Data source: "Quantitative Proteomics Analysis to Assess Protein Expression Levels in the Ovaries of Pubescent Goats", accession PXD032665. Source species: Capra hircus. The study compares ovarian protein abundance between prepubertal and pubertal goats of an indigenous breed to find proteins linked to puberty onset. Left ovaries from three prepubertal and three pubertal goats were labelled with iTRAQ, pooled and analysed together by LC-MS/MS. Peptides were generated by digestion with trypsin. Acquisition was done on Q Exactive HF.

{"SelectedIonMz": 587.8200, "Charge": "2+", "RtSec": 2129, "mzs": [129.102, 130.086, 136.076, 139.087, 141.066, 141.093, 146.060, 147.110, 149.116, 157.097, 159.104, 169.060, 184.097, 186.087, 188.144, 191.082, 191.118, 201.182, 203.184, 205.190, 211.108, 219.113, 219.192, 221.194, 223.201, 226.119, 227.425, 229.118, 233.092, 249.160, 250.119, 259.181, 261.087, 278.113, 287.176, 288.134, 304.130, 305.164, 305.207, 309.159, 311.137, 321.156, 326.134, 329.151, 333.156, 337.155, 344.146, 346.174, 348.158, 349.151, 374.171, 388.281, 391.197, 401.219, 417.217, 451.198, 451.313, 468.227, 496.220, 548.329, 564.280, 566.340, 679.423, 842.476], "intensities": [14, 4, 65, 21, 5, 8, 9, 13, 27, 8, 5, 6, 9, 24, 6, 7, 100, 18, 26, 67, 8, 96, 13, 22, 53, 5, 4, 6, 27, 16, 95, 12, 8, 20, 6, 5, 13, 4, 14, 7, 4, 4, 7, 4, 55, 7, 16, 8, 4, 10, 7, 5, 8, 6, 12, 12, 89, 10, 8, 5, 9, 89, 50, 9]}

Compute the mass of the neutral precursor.
Neutral mass = 2 × (m/z − 1.00728) = 1173.625 Da.

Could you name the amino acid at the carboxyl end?
K, lysine.

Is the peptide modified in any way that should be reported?
Yes, the peptide bears an iTRAQ 8-plex tag on K7.

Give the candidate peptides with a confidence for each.
1) FANYIDK[iTRAQ8plex]: strong

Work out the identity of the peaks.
{"a2": 191.118, "b2": 219.113, "internal NY-CO": 250.119, "y2": 566.340, "y1": 451.313, "Imm-Y": 136.076, "b3": 333.156, "y3": 679.423, "internal AN": 186.087, "internal NY": 278.113, "cleaved tag": 305.207, "y4": 842.476, "internal NYI": 391.197, "b4": 496.220, "internal ID": 229.118, "y2-H2O": 548.329, "a3": 305.164}

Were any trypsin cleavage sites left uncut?
No missed sites.

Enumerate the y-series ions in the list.
y1, y2, y3 and y4.

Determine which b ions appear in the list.
b2, b3 and b4.

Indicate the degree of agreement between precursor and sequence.
m/z calculated: 587.8241. Resulting error: -7.0 ppm.